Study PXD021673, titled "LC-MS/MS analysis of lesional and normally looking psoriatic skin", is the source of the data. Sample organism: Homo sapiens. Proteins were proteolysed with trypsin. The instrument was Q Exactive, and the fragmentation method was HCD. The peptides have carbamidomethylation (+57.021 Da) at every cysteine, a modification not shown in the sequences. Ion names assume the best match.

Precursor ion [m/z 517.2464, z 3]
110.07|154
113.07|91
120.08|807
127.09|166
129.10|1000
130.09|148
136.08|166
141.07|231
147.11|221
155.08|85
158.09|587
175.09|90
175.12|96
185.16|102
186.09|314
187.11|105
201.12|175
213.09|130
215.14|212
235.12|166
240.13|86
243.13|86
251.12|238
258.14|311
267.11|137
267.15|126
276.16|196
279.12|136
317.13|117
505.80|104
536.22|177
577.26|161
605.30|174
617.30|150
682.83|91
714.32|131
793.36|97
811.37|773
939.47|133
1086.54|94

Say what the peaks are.
110.07 is imm(H) | 120.08 is imm(F) | 129.10 is y(1)-H2O | 130.09 is y(1)-NH3 | 147.11 is y(1) | 158.09 is a(2) | 186.09 is b(2) | 235.12 is internal PH | 251.12 is internal MF-CO | 258.14 is y(2)-H2O | 276.16 is y(2) | 279.12 is internal MF | 317.13 is b(3) | 536.22 is internal PHWD | 577.26 is y(4) | 617.30 is y(9)(2+) | 682.83 is y(10)(2+) | 714.32 is y(5) | 793.36 is y(6)-H2O | 811.37 is y(6) | 939.47 is y(7) | 1086.54 is y(8)

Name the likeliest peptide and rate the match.
NAMFFKPHWDEK, 0.99

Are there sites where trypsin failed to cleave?
None.

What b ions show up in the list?
b2 and b3.

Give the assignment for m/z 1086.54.
The peak at m/z 1086.54 is assigned to y(8), which represents the last 8 residues (FKPHWDEK), charge 1+.

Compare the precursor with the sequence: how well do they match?
The m/z calculates to 517.2467, so the error is -0.6 ppm.